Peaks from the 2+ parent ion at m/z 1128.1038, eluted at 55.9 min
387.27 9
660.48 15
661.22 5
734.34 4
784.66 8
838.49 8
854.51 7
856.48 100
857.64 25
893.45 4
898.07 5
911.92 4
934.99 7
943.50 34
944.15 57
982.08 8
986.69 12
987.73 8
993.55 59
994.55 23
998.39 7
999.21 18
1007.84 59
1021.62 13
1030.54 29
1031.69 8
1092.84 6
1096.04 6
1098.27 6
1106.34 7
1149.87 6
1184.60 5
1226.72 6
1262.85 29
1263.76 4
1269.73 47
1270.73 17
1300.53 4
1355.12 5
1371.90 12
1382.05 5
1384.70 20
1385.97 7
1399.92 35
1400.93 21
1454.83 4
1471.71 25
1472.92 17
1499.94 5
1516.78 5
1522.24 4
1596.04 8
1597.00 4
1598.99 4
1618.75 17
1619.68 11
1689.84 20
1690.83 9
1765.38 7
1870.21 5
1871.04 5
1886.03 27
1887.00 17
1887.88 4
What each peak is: 387.27 -> y3; 660.48 -> y5; 856.48 -> y7; 993.55 -> y8; 1269.73 -> y10; 1384.70 -> y11; 1471.71 -> y12; 1618.75 -> y13; 1689.84 -> y14; 1886.03 -> y16; 943.50 -> y16++; 1007.84 -> y17++; 784.66 -> b7; 986.69 -> b9; 1149.87 -> b10; 1262.85 -> b11; 1399.92 -> b12; 1596.04 -> b14; 838.49 -> y7-H2O; 1454.83 -> y12-NH3; 854.51 -> b8-NH3; 1371.90 -> a12; 857.64 -> y7 13C; 987.73 -> b9 13C; 994.55 -> y8 13C; 1263.76 -> b11 13C; 1270.73 -> y10 13C; 1400.93 -> b12 13C; 1597.00 -> b14 13C; 1619.68 -> y13 13C; 1690.83 -> y14 13C; 1887.00 -> y16 13C
Interpretation: LKKPVAFSDYIHPVC[Carbamidomethyl]LPDR (0.99)
Modified residues: carbamidomethylation on C15
Molecular formula: C104H163N27O27S
Theoretical neutral mass: 2254.1932 Da
Precursor error: -0.1 ppm
Share of listed intensity explained: 71%
Protein match: Prothrombin (F2, P00734)
Protein's organism: Homo sapiens
Observed mass: 2254.193 Da
Residues the ladder does not order: L1-K2, P4-V5, P13-V14, C15-L16, P17-R19

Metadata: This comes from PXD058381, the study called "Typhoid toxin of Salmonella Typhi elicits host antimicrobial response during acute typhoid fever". The material is from Homo sapiens. Experimental condition: material: blood plasma, immunodepleted of 14 abundant proteins. Protease used: trypsin. The mass spectrometer used was LTQ Orbitrap Elite, with CID as the fragmentation method. The fragment scans are low resolution (about ±0.5 m/z).